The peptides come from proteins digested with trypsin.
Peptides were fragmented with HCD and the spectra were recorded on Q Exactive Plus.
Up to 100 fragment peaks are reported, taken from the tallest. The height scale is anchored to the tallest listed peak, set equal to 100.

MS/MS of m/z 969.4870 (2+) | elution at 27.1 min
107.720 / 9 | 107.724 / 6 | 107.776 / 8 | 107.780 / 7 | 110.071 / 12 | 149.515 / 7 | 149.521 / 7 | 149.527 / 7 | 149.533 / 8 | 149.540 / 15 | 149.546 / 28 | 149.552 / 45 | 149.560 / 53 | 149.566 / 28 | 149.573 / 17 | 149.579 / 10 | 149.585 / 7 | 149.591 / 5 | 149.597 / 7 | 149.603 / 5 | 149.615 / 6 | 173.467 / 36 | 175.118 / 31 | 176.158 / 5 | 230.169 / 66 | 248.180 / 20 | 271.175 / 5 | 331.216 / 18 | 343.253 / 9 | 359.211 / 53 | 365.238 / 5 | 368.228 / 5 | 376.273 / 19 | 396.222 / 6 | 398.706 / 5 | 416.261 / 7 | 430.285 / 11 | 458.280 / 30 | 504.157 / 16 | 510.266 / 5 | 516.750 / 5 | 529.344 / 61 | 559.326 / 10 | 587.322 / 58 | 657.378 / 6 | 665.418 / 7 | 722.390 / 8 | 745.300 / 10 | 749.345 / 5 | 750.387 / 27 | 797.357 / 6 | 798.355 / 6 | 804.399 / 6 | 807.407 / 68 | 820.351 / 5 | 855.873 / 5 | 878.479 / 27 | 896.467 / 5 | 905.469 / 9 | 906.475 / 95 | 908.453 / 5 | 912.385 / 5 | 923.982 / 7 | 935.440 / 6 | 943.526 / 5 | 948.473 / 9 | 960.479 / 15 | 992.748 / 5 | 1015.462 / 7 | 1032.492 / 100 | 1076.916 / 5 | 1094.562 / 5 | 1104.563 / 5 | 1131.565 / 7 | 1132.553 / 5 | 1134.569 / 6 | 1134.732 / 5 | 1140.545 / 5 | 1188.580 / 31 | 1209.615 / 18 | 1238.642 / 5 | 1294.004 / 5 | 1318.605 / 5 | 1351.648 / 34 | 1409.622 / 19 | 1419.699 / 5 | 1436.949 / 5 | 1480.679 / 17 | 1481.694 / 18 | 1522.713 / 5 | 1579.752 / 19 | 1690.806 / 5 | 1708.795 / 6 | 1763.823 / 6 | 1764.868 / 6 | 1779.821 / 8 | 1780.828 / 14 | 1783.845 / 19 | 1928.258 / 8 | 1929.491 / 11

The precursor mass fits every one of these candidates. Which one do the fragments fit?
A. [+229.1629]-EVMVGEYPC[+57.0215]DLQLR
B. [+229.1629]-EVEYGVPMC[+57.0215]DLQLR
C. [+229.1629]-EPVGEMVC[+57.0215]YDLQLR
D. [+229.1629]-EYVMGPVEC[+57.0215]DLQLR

Final answer: B, [+229.1629]-EVEYGVPMC[+57.0215]DLQLR.

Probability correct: 0.99
What each peak is:
mz,ion
1032.492,y8
906.475,b6
807.407,b5
230.169,tag ion
529.344,y4
587.322,b3
359.211,b1
1351.648,y11
1188.580,y10
175.118,y1
458.280,b2
878.479,a6
750.387,b4
1579.752,y13
1409.622,b10
331.216,a1
1481.694,y12 iso1
1480.679,y12
504.157,internal-PMC[+57.0215]D
960.479,precursor-H2O 2+
430.285,a2
745.300,internal-PMC[+57.0215]DLQ
559.326,a3
722.390,a4
1015.462,y8-NH3
416.261,y3
1131.565,y9
1134.569,b8
804.399,y6
935.440,y7
1522.713,b11
516.750,y8 2+
271.175,y2-NH3